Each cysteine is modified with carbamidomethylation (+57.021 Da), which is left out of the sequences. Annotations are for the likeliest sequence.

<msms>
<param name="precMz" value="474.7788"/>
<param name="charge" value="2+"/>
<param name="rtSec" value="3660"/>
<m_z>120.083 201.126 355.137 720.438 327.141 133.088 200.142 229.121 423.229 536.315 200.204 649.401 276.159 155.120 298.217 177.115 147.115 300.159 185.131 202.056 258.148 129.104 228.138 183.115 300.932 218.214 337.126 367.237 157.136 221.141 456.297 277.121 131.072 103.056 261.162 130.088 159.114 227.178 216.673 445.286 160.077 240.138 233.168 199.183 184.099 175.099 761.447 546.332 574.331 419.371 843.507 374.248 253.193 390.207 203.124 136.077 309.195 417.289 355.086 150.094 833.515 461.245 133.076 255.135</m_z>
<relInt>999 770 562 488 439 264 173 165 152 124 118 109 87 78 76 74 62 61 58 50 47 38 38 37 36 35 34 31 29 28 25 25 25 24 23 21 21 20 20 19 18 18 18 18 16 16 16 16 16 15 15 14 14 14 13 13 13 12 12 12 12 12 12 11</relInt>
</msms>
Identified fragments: y1 +K = 147.115, y2 +E = 276.159, y3 +F = 423.229, y4 +L = 536.315, y5 +L = 649.401, y6 +A = 720.438, b2 +N(deam)I = 229.121, b3 +A = 300.159, y1-H2O = 129.104, y1-NH3 = 130.088, y2-H2O = 258.148, a2 = 201.126, int(IA-CO) = 157.136, int(IA) = 185.131, int(LL-CO) = 199.183, int(LL) = 227.178, int(LF-CO) = 233.168, int(LF) = 261.162, int(FE) = 277.121, int(IAL) = 298.217, int(LLF) = 374.248, int(LFE) = 390.207, int(ALLF) = 445.286, imm(F) = 120.083
Leading candidate: N(deam)IALLFEK
How sure: firm, 99%
Next best: nothing close
Modifications: deamidation on N1
Formula: C45H73N9O13
Theoretical neutral mass: 947.5328 Da
Precursor mass error: +10.8 ppm
Bonds covered: 6 of 7
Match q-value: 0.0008
Neutral mass: 947.543 Da
Residues whose order the peaks leave open: N1-I2

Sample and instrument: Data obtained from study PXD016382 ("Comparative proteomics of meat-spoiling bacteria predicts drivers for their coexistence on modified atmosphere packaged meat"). Sample conditions: material: bacterial cells; medium: meat simulation medium; time: exponential growth phase. Digestion of the proteins employed trypsin. Note that the data were acquired on Q Exactive HF-X with HCD fragmentation.